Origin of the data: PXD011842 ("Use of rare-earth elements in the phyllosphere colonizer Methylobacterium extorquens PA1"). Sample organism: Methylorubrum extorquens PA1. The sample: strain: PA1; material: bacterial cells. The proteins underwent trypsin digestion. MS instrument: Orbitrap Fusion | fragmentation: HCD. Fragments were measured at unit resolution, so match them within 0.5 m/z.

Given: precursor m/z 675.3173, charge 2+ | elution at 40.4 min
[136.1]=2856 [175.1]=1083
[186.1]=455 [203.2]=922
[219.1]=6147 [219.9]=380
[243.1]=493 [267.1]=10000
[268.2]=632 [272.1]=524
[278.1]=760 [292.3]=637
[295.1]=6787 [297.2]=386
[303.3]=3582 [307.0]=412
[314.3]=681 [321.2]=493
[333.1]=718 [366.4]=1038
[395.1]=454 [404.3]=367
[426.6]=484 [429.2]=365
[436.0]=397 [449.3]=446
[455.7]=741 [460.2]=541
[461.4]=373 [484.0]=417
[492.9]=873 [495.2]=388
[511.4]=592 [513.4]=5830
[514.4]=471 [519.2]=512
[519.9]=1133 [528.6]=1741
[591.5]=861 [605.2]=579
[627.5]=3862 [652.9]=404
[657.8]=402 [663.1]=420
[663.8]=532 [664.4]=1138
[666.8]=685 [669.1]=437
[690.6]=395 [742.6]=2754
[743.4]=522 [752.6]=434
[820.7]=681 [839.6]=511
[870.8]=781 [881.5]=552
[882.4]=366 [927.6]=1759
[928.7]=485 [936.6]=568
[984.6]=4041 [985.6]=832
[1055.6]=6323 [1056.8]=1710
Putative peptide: YMAGGQDNPLGAR (99%)
Mods: none; Elemental formula: C56H88N18O19S; Share of listed intensity explained: 62%; Cleavages seen: 8 of 12; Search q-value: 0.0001; Order not fixed by the main ion series: Y1-M2, G5-Q6, P9-L10, G11-A12
Ion assignments: y1 175.1; a2 267.1; b2 295.1; y3 303.3; y6^2 314.3; b3 366.4; y10^2 492.9; y5 513.4; y5 M+1 514.4; y11^2 528.6; y6 627.5; y7 742.6; y7 M+1 743.4; y9 927.6; y9 M+1 928.7; y10 984.6; y10 M+1 985.6; y11 1055.6; y11 M+1 1056.8